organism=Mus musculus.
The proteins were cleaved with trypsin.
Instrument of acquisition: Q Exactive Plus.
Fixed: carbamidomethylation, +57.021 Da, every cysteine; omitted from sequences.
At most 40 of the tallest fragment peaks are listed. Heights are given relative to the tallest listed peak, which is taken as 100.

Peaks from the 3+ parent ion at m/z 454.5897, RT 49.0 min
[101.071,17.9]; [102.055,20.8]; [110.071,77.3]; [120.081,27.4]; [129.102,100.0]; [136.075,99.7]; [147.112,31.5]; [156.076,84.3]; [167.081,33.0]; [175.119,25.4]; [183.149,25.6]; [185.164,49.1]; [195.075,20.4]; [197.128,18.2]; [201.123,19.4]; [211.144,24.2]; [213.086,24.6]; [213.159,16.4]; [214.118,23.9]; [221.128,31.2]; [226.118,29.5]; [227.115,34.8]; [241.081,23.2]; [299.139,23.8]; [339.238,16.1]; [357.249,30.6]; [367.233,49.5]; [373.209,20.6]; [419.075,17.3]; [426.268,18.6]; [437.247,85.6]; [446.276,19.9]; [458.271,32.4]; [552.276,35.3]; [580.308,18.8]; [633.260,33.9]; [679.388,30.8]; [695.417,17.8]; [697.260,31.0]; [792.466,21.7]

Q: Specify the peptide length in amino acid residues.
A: 13 residues in total.

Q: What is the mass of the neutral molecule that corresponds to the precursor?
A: 1360.747 Da, found by subtracting 1.00728 from the m/z and multiplying the difference by 3.

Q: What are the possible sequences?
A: QEGGVVINKPIAH (near certain)

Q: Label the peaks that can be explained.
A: 156.076 [y1+]; 227.115 [y2+]; 437.247 [y4+]; 679.388 [y6+]; 792.466 [y7+]; 446.276 [y8++]; 241.081 [b2-NH3+]; 552.276 [b6-H2O+]; 101.071 [a1+]; 214.118 [int. GGV]; 339.238 [int. KPI]; 426.268 [int. VVIN]; 102.055 [E immonium]; 110.071 [H immonium]

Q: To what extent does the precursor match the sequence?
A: From the calculated m/z, 454.5894, an error of +0.7 ppm follows.

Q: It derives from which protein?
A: AP-4 complex subunit beta-1 (Ap4b1, Q9WV76), residues 189 to 201 (shared; other genes: 2).

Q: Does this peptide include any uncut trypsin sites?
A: No site was missed.

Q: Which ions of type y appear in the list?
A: y1, y2, y4, y6, y7 and y8.